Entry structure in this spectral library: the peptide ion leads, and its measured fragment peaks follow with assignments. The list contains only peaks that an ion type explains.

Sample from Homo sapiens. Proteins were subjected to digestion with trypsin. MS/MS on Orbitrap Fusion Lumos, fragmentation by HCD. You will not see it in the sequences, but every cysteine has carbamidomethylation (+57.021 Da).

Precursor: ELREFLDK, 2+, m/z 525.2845
120.080 7 imm F
129.102 49 y1-H2O+
130.086 22 y1-NH3+
147.112 45 y1+
215.139 10 a2+
244.129 8 y2-H2O+
262.139 39 y2+
375.225 7 y3+
460.763 43 y7++
516.279 71 precursor-H2O++
528.277 8 b4+
647.348 7 a5+
657.336 12 b5-H2O+
675.345 26 b5+
760.434 23 a6+
770.417 7 b6-H2O+
788.429 44 b6+
885.445 14 b7-H2O+
903.456 100 b7+
Chance of being right: 0.98

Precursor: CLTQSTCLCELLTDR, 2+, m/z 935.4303
133.043 10 a1+
175.119 22 y1+
215.139 4 internal LT
216.097 3 internal QS
230.113 14 internal TQ
246.127 100 a2+
274.122 51 b2+
290.146 9 y2+
299.135 4 internal TQS-H2O
317.145 6 internal TQS
357.159 24 b3-H2O+
375.169 38 b3+
391.193 33 y3+
403.164 4 internal LCE
485.217 7 b4-H2O+
503.228 7 b4+
504.277 26 y4+
572.250 4 b5-H2O+
573.236 4 b5-NH3+
590.258 5 b5+
617.361 17 y5+
673.297 4 b6-H2O+
746.403 15 y6+
789.864 3 y13-H2O++
790.365 4 y13-H2O++ iso1
906.434 37 y7+
926.423 4 precursor-H2O++
926.921 8 precursor-NH3++
1019.517 22 y8+
1179.548 40 y9+
1263.576 3 y10-NH3+
1280.595 45 y10+
1367.626 74 y11+
1368.628 81 y11+ iso1
1477.674 4 y12-H2O+
1478.663 9 y12-NH3+
1479.664 11 b12+
1495.683 25 y12+
1496.687 32 y12+ iso1
1579.717 5 y13-NH3+
1596.731 33 y13+
1597.735 40 y13+ iso1
Chance of being right: 0.99

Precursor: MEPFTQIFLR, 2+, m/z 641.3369
120.080 7 imm F
175.118 11 y1+
217.133 27 internal PF-CO
233.095 29 a2+
245.128 19 internal PF
261.090 21 b2+
288.203 4 y2+
346.176 5 internal PFT
435.271 14 y3+
453.764 4 y7-H2O++
474.234 4 internal PFTQ
502.289 24 y8-H2O++
511.294 60 y8++
548.355 12 y4+
587.319 2 internal PFTQI
676.413 17 y5+
777.461 60 y6+
924.529 35 y7+
1003.569 2 y8-H2O+
1021.582 100 y8+
1150.625 4 y9+
Chance of being right: 0.99

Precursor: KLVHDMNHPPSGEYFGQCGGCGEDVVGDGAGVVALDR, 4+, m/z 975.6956
133.043 4 imm C(cam)
175.119 11 y1+
275.081 4 internal CGG
290.146 7 y2+
302.098 5 internal GED
403.230 8 y3+
462.129 6 internal CGED
474.267 24 y4+
488.245 5 b8++
564.804 4 y12++
573.335 37 y5+
593.340 4 b5+
672.404 8 y6+
721.846 9 b13++
729.425 47 y7+
800.462 10 y8+
803.377 13 b14++
853.361 5 b23+++
857.484 34 y9+
876.913 19 b15++
891.702 17 b24+++
905.422 8 b16++
915.392 4 y35++++
924.725 8 b25+++
969.451 30 b17++
972.510 17 y10+
1011.522 5 y11-H2O+
1029.532 100 y11+
1049.466 12 b18++
1077.977 9 b19++
1106.487 16 b20++
1128.600 45 y12+
1186.502 7 b21++
1215.013 5 b22++
1227.667 6 y13+
1279.533 5 b23++
1337.048 29 b24++
1342.693 7 y14+
1386.580 21 b25++
1436.114 8 b26++
Chance of being right: 0.99

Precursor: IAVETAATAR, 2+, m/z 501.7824
143.118 5 internal AV-CO
157.133 32 a2+
171.113 5 internal AV
175.119 8 y1+
185.128 66 b2+
201.123 12 internal VE-CO
229.118 17 internal VE
246.156 3 y2+
284.197 12 b3+
286.661 2 y6-H2O++
300.155 3 internal AVE
312.156 2 internal VET-H2O
330.166 3 internal VET
347.204 6 y3+
351.182 2 y7-H2O++
385.245 2 a4+
400.716 11 y8-H2O++
409.721 2 y8++
413.239 4 b4+
418.241 17 y4+
436.235 2 y9-H2O++
489.278 25 y5+
572.315 2 y6-H2O+
590.325 81 y6+
701.357 11 y7-H2O+
719.368 100 y7+
800.426 5 y8-H2O+
818.436 92 y8+
871.462 3 y9-H2O+
889.473 50 y9+
Chance of being right: 0.99

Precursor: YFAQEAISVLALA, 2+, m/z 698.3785
120.080 20 imm F
136.075 26 imm Y
185.128 70 y2-H2O+
203.138 100 y2+
283.143 53 a2+
300.191 26 internal ISV
311.139 34 b2+
329.145 25 internal AQE
371.229 24 internal AISV
382.179 12 b3+
510.234 22 b4+
693.284 14 b6-NH3+
710.314 31 b6+
823.397 29 b7+
892.420 87 b8-H2O+
910.431 35 b8+
991.489 72 b9-H2O+
1009.499 53 b9+
1122.584 18 b10+
Chance of being right: 0.99